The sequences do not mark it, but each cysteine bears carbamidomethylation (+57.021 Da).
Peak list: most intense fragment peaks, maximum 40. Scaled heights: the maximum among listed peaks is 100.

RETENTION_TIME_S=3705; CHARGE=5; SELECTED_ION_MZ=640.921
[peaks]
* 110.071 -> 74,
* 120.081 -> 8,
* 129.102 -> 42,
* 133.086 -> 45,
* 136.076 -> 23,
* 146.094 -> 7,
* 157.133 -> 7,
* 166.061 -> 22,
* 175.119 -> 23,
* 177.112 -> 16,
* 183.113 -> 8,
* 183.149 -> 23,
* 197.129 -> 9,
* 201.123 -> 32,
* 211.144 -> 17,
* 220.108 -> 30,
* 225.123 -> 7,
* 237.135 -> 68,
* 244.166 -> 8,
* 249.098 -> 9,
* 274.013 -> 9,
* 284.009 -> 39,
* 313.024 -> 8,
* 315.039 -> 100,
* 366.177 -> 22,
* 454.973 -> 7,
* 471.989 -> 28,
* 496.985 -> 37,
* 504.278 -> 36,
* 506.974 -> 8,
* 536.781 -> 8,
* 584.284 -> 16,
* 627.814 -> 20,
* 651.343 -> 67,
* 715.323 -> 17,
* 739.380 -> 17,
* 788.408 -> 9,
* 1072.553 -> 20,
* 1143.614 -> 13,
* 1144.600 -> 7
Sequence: VHEFAMKLAGATYMEIHQAGGGIHFTVER
How sure: probable, 90%
Formula: C143H218N40O40S2
Calculated mass: 3199.5695 Da
Matched intensity: 47%
Protein match: Probable imidazolonepropionase (AMDHD1, Q96NU7)
Protein positions: 97-125
Assigned peaks: {"110.071": "imm. H", "237.135": "b2", "651.343": "y5", "504.278": "y4", "201.123": "internal TV", "175.119": "y1", "136.076": "imm. Y", "366.177": "b3", "1072.553": "y10", "627.814": "y12-NH3 2+", "715.323": "b6", "584.284": "b5", "788.408": "y6", "120.081": "imm. F", "536.781": "y10 2+", "183.113": "internal TV-H2O"}

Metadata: Organism: Homo sapiens. Digestion: trypsin. Fragmentation by HCD.